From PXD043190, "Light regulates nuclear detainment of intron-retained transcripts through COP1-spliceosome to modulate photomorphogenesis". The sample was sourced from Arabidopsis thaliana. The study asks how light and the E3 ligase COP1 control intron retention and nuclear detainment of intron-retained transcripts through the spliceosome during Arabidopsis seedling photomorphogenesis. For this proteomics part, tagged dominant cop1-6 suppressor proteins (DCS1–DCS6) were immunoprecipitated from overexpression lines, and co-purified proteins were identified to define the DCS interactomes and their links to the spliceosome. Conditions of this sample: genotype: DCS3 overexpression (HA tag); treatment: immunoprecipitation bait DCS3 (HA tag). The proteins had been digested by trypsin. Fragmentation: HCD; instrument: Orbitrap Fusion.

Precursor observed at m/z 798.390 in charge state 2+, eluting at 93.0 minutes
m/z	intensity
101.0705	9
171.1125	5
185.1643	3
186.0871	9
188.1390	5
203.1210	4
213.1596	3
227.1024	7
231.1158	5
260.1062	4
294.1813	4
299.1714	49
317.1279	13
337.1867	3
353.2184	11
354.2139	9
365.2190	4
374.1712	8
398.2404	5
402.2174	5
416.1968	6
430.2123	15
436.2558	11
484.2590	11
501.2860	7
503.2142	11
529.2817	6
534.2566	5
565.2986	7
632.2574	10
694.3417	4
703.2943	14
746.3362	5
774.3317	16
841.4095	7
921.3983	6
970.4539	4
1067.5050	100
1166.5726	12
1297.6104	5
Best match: LGQMVPEFEEAAFK - 0.99
Mods: none; Molecular formula: C73H110N16O22S; Intensity explained: 82%; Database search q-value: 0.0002; Observed mass: 1594.765 Da; Order not fixed by the main ion series: L1-G2, F13-K14
Annotated peaks: 101.07 Imm-Q, 171.11 b2, 186.09 int GQ, 203.12 int MV-CO, 227.10 int PE, 231.12 int MV, 260.11 int QM, 294.18 y2, 299.17 b3, 317.13 int GQM, 365.22 y3, 374.17 int PEF, 402.22 a4, 416.20 int GQMV, 430.21 b4, 436.26 y4, 501.29 a5, 503.21 int PEFE, 529.28 b5, 534.26 y9^2, 565.30 y5, 632.26 int PEFEE, 694.34 y6, 703.29 int PEFEEA, 841.41 y7, 970.45 y8, 1067.51 y9, 1166.57 y10, 1297.61 y11